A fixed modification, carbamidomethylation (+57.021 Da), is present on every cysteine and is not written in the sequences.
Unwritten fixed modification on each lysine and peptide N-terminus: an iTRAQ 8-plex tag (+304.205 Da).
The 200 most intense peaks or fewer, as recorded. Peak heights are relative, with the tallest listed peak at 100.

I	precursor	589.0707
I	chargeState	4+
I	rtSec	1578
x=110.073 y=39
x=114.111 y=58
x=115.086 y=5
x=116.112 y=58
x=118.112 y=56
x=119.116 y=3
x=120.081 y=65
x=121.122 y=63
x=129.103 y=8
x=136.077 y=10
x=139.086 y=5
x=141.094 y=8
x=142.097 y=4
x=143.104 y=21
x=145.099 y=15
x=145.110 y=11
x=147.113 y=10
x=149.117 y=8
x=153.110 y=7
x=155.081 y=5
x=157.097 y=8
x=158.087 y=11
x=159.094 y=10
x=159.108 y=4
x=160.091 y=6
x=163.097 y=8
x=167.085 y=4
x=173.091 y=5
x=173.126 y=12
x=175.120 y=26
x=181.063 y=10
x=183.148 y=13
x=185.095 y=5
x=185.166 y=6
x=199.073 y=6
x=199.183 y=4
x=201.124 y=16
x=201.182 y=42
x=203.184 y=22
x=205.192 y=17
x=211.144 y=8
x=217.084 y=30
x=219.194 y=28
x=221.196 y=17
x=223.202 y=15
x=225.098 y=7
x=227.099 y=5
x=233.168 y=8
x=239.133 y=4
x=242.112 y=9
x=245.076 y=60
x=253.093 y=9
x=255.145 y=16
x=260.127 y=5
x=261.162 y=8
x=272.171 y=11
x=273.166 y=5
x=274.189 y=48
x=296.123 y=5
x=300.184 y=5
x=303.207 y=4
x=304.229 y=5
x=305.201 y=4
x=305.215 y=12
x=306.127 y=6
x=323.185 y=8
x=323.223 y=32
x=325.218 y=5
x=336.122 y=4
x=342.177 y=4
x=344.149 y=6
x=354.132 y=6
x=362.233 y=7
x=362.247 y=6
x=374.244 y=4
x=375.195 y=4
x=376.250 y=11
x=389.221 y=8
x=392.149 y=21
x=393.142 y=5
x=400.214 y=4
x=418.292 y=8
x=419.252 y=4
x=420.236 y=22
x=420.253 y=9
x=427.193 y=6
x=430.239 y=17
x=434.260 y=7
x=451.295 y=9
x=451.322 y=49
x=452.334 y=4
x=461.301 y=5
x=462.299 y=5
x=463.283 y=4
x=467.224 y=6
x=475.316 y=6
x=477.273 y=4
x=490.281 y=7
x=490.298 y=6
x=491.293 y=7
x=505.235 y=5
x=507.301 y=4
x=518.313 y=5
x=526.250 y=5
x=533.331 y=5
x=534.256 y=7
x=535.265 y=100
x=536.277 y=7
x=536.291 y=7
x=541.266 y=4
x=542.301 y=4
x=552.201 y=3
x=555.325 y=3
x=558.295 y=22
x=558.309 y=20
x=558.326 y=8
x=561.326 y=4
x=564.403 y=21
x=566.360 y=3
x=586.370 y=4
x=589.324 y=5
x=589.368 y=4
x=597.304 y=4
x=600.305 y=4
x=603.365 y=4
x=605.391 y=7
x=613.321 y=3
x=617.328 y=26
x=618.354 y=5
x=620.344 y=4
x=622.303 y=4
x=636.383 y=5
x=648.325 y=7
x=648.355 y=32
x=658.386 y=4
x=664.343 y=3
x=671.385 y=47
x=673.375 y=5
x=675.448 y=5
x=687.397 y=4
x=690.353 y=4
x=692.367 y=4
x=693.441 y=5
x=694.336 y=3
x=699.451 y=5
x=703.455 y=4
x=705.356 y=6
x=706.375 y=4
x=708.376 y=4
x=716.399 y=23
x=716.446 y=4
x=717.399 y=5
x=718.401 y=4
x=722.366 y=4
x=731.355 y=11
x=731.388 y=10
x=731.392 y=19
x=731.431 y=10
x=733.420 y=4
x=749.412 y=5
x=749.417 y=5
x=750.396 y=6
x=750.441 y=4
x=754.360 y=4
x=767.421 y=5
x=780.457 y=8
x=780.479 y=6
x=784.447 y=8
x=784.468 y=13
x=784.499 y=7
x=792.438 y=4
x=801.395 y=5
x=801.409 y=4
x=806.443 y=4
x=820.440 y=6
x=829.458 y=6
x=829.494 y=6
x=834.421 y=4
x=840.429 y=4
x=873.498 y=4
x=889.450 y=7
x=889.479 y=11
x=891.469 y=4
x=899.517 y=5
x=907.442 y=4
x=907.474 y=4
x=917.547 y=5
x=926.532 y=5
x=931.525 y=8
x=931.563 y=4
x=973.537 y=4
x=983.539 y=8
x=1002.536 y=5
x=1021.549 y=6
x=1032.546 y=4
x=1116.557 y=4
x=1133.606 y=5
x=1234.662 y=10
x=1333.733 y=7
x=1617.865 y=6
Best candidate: DDITASLVTTDHSEIK 0.99
Elemental formula: C87[13C]14H169N25[15N]2O36; Intensity explained: 33%; Bonds covered: 14 of 15; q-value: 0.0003; Protein match: Protein tyrosine phosphatase non-receptor type 23 (PTPN23, A0ABI8AR12); Species: Felis catus
Assigned peaks:
m/z 110.07: immonium H
m/z 114.11: tag reporter
m/z 116.11: tag reporter
m/z 118.11: tag reporter
m/z 119.12: tag reporter
m/z 121.12: tag reporter
m/z 242.11: int(TAS-H2O)
m/z 260.13: int(TAS)
m/z 274.19: y2-NH3^2
m/z 305.22: intact tag
m/z 420.24: b1
m/z 451.32: y1
m/z 467.22: int(HSEI)
m/z 535.27: b2
m/z 558.31: y7-H2O^2
m/z 564.40: y2
m/z 648.36: b3
m/z 675.45: y3-H2O
m/z 693.44: y3
m/z 731.39: b4-H2O
m/z 749.41: b4
m/z 767.42: y11^2
m/z 780.48: y4
m/z 792.44: a5
m/z 820.44: b5
m/z 889.45: b6-H2O
m/z 899.52: y5-H2O
m/z 907.47: b6
m/z 917.55: y5
m/z 1002.54: b7-H2O
m/z 1133.61: y7
m/z 1234.66: y8
m/z 1333.73: y9

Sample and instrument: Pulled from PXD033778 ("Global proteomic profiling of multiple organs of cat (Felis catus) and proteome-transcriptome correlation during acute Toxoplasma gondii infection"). Source organism: Felis catus. The proteins underwent trypsin digestion. Measured on TripleTOF 5600.